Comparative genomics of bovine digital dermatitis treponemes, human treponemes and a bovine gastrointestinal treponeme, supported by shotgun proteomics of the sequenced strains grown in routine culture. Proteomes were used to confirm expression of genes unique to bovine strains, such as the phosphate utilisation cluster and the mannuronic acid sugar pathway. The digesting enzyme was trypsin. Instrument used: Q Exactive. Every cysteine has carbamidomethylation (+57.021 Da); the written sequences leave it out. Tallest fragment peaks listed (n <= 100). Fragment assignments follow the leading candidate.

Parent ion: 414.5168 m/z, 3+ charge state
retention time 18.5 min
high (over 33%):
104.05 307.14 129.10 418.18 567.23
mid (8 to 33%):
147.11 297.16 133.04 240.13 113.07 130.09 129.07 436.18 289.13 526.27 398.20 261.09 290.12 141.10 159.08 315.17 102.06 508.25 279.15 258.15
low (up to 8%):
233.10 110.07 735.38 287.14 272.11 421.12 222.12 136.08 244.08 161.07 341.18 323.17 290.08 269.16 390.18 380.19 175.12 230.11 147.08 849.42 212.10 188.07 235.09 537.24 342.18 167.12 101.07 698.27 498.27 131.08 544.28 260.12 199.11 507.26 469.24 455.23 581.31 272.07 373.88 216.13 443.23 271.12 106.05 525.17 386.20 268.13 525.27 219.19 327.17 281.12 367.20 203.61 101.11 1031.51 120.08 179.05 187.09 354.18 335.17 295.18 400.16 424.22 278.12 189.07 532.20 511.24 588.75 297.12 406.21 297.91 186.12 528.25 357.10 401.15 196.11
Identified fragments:
mz,ion
104.05,imm(M)
307.14,y2
129.10,y1-H2O
418.18,y3-H2O
567.23,y4
147.11,y1
133.04,imm(C(cam))
240.13,b2-H2O
130.09,y1-NH3
129.07,GA internal
436.18,y3
289.13,y2-H2O
526.27,b6-H2O
398.20,b4-H2O
261.09,ME internal
290.12,y2-NH3
159.08,TG internal
102.06,a1
258.15,b2
233.10,ME-CO internal
287.14,TGAG internal
421.12,MEC internal
161.07,GM-CO internal
341.18,b3-H2O
290.08,EC internal
230.11,TGA internal
212.10,TGA-H2O internal
101.07,GA-CO internal
698.27,y5
131.08,TG-CO internal
544.28,b6
469.24,b5-H2O
272.07,EC-H2O internal
101.11,imm(K)
189.07,GM internal
Putative IDs:
1. EKTGAGMMECK (confidence 99%)
Modified residues: only the fixed ones
Theoretical neutral mass: 1240.5250 Da
Precursor error: +2.9 ppm
Matched intensity: 72%
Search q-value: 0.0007
Order taken from the database: E1-K2, T3-G6